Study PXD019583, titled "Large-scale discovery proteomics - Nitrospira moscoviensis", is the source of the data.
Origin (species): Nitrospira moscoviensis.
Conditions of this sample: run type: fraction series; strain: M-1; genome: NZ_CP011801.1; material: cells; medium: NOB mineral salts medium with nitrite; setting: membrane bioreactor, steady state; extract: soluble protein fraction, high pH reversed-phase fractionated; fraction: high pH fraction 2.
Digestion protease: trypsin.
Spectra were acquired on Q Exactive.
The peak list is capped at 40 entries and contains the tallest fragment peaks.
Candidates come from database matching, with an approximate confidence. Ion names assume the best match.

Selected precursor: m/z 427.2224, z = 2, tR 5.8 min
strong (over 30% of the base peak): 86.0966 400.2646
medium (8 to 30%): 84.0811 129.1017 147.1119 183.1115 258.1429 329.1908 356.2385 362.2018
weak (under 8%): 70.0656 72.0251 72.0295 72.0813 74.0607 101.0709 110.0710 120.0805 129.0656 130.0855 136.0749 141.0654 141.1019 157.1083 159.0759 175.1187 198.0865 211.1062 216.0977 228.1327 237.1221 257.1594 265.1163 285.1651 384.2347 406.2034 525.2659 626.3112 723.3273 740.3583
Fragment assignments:
147.1119	y1
362.2018	y3
525.2659	y4
626.3112	y5
740.3583	y6
228.1327	b2
129.1017	y1-H2O
130.0855	y1-NH3
257.1594	y2-H2O
258.1429	y2-NH3
723.3273	y6-NH3
211.1062	b2-NH3
198.0865	int NT-H2O
216.0977	int NT
237.1221	int TY-CO
265.1163	int TY
74.0607	imm. T
84.0811	imm. K-NH3
86.0966	imm. L/I
101.0709	imm. Q
136.0749	imm. Y
Peptide call: LNTYSQK - 99%
Modifications: none
Calculated mass: 852.4341 Da
Mass error: -4.5 ppm
Explained intensity: 64%
Protein: GmrSD restriction endonucleases N-terminal domain-containing protein (NITMOv2_1306, A0A0K2GA33)
Taxon: Nitrospira moscoviensis
Order taken from the database: S5-Q6